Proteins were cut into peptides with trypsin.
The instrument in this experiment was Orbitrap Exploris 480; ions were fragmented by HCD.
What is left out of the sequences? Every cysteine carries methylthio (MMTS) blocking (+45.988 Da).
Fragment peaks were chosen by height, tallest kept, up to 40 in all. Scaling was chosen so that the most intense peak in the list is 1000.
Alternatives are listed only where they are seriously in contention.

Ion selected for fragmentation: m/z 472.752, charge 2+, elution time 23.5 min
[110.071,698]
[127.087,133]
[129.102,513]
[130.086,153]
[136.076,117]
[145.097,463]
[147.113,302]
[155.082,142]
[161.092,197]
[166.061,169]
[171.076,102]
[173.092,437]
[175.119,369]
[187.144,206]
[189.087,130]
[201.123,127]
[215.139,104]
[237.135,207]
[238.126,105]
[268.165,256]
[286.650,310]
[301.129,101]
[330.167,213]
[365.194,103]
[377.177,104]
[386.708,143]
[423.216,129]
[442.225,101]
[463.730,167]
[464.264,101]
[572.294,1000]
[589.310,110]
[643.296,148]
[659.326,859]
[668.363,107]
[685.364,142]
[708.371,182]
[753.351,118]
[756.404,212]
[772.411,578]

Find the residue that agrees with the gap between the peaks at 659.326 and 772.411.
Spacing 113.085 -> leucine or isoleucine (L/I), residue mass 113.084.

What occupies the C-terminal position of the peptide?
That is arginine (R).

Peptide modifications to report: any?
The answer is no.

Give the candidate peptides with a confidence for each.
ATLSPHYR, probability 98%

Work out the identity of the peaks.
m/z 110.071: imm. H
m/z 136.076: imm. Y
m/z 145.097: a2
m/z 155.082: b2-H2O
m/z 173.092: b2
m/z 175.119: y1
m/z 187.144: internal-TL-CO
m/z 201.123: internal-LS
m/z 215.139: internal-TL
m/z 268.165: b3-H2O
m/z 286.650: y4²⁺
m/z 301.129: internal-HY
m/z 330.167: y5²⁺
m/z 386.708: y6²⁺
m/z 572.294: y4
m/z 589.310: b6-H2O
m/z 659.326: y5
m/z 772.411: y6

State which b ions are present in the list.
b2.